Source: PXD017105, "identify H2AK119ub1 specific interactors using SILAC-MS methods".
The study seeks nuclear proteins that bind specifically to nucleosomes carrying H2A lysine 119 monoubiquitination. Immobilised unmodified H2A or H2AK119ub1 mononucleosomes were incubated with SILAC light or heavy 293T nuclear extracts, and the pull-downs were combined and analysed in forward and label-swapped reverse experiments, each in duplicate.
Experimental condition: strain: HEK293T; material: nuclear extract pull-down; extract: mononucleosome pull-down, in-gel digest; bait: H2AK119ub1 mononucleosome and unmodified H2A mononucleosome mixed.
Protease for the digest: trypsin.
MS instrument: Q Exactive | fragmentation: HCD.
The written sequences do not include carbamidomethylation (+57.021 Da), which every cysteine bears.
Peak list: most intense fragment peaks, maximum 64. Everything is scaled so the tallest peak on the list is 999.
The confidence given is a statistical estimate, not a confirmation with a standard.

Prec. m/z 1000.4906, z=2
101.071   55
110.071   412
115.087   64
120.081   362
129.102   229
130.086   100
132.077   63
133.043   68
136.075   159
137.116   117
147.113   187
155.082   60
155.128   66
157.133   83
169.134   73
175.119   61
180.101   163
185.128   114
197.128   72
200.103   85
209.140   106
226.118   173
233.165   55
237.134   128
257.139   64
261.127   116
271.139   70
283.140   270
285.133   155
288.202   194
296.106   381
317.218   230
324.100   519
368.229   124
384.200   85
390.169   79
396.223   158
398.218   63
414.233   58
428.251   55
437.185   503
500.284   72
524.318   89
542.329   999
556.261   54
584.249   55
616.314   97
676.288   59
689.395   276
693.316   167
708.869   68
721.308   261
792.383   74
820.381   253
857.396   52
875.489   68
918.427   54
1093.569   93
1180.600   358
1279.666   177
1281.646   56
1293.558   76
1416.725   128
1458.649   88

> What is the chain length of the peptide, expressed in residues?
17 residues in total.

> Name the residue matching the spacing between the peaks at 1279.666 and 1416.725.
Spacing 137.059 -> histidine (H), residue mass 137.059.

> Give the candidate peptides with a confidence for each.
CYLFHVSSMSVFPQGLK (almost certain, 99%)

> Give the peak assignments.
  542.329 y5
  324.100 b2
  437.185 b3
  110.071 Imm-H
  296.106 a2
  120.081 Imm-F
  1180.600 y11
  689.395 y6
  283.140 internal-PQG
  721.308 b5
  820.381 b6
  317.218 y3
  129.102 y1-H2O
  147.113 y1
  1279.666 y12
  226.118 internal-PQ
  693.316 a5
  136.075 Imm-Y
  396.223 internal-PQGL
  285.133 internal-FH
  1416.725 y13
  237.134 internal-HV
  209.140 internal-HV-CO
  130.086 y1-NH3
  1093.569 y10
  1458.649 b12
  384.200 internal-FHV
  792.383 a6
  708.869 y13^2
  133.043 a1
  875.489 y8
  257.139 internal-FH-CO
  398.218 internal-LFH
  428.251 y4-NH3
  584.249 b4
  101.071 Imm-Q
  556.261 a4
  918.427 b16-H2O^2

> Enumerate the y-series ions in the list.
y1, y3, y5, y6, y8, y10, y11, y12 and y13.

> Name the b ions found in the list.
b2, b3, b4, b5, b6 and b12.

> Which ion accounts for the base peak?
m/z 542.329: y5, the last 5 residues (PQGLK), charge 1+.

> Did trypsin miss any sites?
The peptide contains none.